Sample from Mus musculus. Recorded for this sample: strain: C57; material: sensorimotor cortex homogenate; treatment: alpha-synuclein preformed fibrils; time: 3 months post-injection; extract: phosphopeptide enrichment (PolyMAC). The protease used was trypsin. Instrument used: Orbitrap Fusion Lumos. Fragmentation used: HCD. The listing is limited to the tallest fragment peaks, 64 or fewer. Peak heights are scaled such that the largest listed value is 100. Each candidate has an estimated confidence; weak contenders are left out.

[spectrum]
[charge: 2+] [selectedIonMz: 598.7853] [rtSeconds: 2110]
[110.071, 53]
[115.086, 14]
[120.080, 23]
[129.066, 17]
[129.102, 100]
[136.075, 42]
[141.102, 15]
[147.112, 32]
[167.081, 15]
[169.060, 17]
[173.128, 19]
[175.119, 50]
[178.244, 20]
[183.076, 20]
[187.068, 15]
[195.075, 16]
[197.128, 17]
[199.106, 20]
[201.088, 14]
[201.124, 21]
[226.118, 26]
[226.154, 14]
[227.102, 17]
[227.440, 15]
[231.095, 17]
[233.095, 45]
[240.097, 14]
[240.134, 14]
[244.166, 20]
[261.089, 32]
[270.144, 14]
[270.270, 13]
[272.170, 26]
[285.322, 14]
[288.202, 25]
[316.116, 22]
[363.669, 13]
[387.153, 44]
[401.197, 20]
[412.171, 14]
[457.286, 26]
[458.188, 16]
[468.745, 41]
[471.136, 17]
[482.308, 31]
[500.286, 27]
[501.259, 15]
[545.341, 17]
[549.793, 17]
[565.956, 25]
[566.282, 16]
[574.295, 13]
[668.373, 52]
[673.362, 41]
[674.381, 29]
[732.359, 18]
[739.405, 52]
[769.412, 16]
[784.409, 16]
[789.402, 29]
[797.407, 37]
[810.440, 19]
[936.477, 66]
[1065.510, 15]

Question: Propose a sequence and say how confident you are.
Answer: MEFDEKELR (confidence 99%)

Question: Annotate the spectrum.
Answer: 175.119 is y1, 288.202 is y2, 545.341 is y4, 674.381 is y5, 789.402 is y6, 936.477 is y7, 468.745 is y7(2+), 1065.510 is y8, 261.089 is b2, 233.095 is a2, 120.080 is immonium F

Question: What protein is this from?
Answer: Dynamin-1 (Dnm1, P39053), residues 377 to 385.

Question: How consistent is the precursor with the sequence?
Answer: The mass error is +1.4 ppm, as the calculated m/z is 598.7844.

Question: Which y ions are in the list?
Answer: y1, y2, y4, y5, y6, y7 and y8.

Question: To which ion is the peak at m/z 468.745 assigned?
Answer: The peak at m/z 468.745 comes from y7(2+), that is, the last 7 residues (FDEKELR), charge 2+.